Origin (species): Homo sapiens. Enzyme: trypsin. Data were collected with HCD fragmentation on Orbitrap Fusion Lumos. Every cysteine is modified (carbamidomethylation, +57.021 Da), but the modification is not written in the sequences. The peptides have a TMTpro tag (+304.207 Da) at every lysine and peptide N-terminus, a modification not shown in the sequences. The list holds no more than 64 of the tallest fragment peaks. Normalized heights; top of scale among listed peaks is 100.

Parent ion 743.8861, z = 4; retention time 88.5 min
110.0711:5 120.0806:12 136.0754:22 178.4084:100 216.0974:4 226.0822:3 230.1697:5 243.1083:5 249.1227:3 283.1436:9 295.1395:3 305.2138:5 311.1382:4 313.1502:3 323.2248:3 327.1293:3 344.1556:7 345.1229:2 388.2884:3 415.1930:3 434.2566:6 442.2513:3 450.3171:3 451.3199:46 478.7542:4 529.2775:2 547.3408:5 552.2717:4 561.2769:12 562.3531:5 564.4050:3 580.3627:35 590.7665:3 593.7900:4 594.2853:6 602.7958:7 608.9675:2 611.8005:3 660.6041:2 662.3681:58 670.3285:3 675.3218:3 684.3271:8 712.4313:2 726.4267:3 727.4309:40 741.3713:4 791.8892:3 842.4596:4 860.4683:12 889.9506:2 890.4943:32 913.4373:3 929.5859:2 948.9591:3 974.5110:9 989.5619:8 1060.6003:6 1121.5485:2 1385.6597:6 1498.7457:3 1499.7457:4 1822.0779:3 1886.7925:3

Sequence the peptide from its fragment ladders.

The uncharged mass of the precursor at m/z 743.8861 (4+) is 2971.515 Da.

Start at 19.018 (water plus a proton) and follow the y series from the C-terminus:
y1 451.3199: +432.3021 = K(+304.21)
y2 580.3627: +129.0428 = E
y3 727.4309: +147.0682 = F
y4 890.4943: +163.0634 = Y
y5 989.5619: +99.0676 = V
y6 1060.6003: +71.0384 = A
Difference between MH+ and the last y ion: 1911.92 = unidentified residues

Reading the b ions from the N-terminus, with a proton (1.007) as the start:
b1 434.2566: +433.2493 = E with the terminal +304.21
b2 547.3408: +113.0842 = L/I
b3 662.3681: +115.0273 = D
b5 860.4683: +198.1002 = a gap (could be P + T, in either order)
b6 974.5110: +114.0427 = N
b7 1121.5485: +147.0375 = M(+15.99)
b9 1385.6597: +264.1112 = a gap (could be T + Y, in either order)
b10 1498.7457: +113.0860 = L/I

From b 1498.7457, y 1060.6003 and the neutral mass: 414.18 = unidentified residues

Partial sequence: ELD(198.1002 Da)NM(+15.99)(264.1112 Da)L(414.18 Da)AVYFEK. Mass does not tell L from I, so L stands for either.

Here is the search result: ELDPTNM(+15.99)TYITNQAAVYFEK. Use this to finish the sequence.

Gap 198.1002 -> PT (198.100)
Gap 264.1112 -> TY (264.111)
Gap 414.18 -> TNQA (414.186)
Whole peptide: calculated 2971.513 Da, measured 2971.515.

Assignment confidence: 0.99
Fragment matches: b3+ at 662.3681; y1+ at 451.3199; y3+ at 727.4309; y2+ at 580.3627; y4+ at 890.4943; Imm-Y at 136.0754; Imm-F at 120.0806; b5+ at 860.4683; b6+ at 974.5110; YF-CO internal at 283.1436; y5+ at 989.5619; TNQ internal at 344.1556; y6+ at 1060.6003; b1+ at 434.2566; b9+ at 1385.6597; b2+ at 547.3408; NQ internal at 243.1083; cleaved tag at 305.2138; y2-H2O+ at 562.3531; b5-H2O+ at 842.4596; b10+ 13C at 1499.7457; TN internal at 216.0974; YF internal at 311.1382; b10+ at 1498.7457; TNQA internal at 415.1930; PTN internal at 313.1502; PTN-H2O internal at 295.1395; b7+ at 1121.5485